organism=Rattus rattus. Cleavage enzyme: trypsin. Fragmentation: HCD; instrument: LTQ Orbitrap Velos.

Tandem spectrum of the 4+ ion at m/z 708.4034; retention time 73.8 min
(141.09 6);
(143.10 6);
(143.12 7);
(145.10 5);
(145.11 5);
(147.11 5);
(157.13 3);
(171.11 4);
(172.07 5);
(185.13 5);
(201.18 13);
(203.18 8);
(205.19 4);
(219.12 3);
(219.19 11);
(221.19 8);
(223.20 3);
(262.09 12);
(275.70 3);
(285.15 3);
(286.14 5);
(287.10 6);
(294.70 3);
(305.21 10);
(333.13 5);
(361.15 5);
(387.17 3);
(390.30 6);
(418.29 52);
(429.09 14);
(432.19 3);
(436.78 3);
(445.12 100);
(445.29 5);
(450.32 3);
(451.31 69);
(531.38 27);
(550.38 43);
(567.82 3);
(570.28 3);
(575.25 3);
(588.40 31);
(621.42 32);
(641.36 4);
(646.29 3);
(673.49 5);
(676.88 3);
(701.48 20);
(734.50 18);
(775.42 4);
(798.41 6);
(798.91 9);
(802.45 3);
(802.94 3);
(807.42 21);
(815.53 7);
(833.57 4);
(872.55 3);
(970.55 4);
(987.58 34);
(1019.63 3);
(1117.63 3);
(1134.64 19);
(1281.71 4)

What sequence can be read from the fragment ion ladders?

The uncharged mass of the precursor at m/z 708.4034 (4+) is 2829.584 Da.

The y ions, taken from the C-terminus, build up from water plus a proton (19.018):
y1 451.31: +432.29 = K(+304.21)
y2 550.38: +99.07 = V
y3 621.42: +71.04 = A
y4 734.50: +113.08 = L/I
y5 833.57: +99.07 = V
y? 1019.63: +186.06 = tentatively W, or A + D, or E + G, order unknown
From the last y ion to the intact peptide (MH+): 1810.96 = a gap (residues unknown)

Series: b; read from: N-terminus; start: a proton (1.007):
b1 418.29: +417.28 = L/I with the terminal +304.21
b2 531.38: +113.09 = L/I
b3 588.40: +57.02 = G
b4 701.48: +113.08 = L/I
b5 815.53: +114.05 = N
b6 872.55: +57.02 = G
b7 987.58: +115.03 = D
b8 1134.64: +147.06 = F
b9 1281.71: +147.07 = F

Joining the ladders at b 1281.71 and y 1019.63: 530.26 = a gap (residues unknown)

Combined: [iTRAQ8plex]-LLGLNGDFF[530.26][186.06]VLAVK[iTRAQ8plex]. These steps give only the mass of each gap. L is written for L/I.

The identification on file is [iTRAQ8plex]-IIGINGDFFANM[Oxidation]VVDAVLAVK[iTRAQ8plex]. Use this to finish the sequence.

530.26 Da is ANM[Oxidation]VV, whose residues add up to 530.252.
186.06 Da is DA, whose residues add up to 186.064.
Whole peptide: calculated 2829.592 Da, measured 2829.584.

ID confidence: near certain, 99%
Matched peaks:
mz,ion
143.12,int(IG-CO)
157.13,int(LA-CO)
171.11,int(IG)
172.07,int(NG)
185.13,int(LA)
262.09,int(NM[Oxidation])
275.70,y2++
285.15,int(GIN)
286.14,int(VDA)
287.10,int(NGD)
305.21,whole tag
333.13,int(ANM[Oxidation])
361.15,int(NM[Oxidation]V)
390.30,a1
418.29,b1
432.19,int(ANM[Oxidation]V)
451.31,y1
531.38,b2
550.38,y2
588.40,b3
621.42,y3
673.49,a4
701.48,b4
734.50,y4
815.53,b5
833.57,y5
872.55,b6
970.55,b7-NH3
987.58,b7
1019.63,y7
1134.64,b8
1281.71,b9